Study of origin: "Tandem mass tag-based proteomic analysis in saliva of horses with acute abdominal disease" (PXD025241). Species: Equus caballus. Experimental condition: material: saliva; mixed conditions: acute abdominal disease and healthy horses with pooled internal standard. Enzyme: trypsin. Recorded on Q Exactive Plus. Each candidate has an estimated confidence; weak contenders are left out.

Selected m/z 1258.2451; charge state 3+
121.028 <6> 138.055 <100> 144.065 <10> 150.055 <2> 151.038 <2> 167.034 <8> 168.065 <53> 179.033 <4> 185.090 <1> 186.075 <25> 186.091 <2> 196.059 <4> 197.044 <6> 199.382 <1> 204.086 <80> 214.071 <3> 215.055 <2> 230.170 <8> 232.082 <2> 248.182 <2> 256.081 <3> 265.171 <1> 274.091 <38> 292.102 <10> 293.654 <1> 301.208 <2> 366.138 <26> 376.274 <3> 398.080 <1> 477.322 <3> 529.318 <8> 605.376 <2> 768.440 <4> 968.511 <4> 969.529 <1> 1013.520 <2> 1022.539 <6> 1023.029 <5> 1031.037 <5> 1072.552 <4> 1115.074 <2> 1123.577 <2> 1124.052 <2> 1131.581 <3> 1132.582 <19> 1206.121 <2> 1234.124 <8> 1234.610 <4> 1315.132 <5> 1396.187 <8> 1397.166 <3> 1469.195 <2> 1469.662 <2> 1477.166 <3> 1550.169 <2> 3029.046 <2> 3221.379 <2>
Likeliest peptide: (+229.16)-ALDNSSLYAEYQTK(+229.16) with an N-glycan of about 1712 Da, composition not settled - 90%
Measured neutral mass: 3771.713 Da
Peak annotations: {"y1": 376.274, "y2": 477.322, "y3": 605.376, "y4": 768.440, "y6": 968.511, "y7": 1131.581, "b1": 301.208, "b3": 529.318, "HexNAc fragment": 138.055, "HexNAc fragment": 144.065, "HexNAc-2H2O": 168.065, "HexNAc-H2O": 186.075, "HexNAc": 204.086, "HexHexNAc": 366.138, "Y0++": 1031.037, "Y1++": 1132.582, "Y2++": 1234.124, "Y3++": 1315.132, "Y4++": 1396.187, "intact tag": 230.170}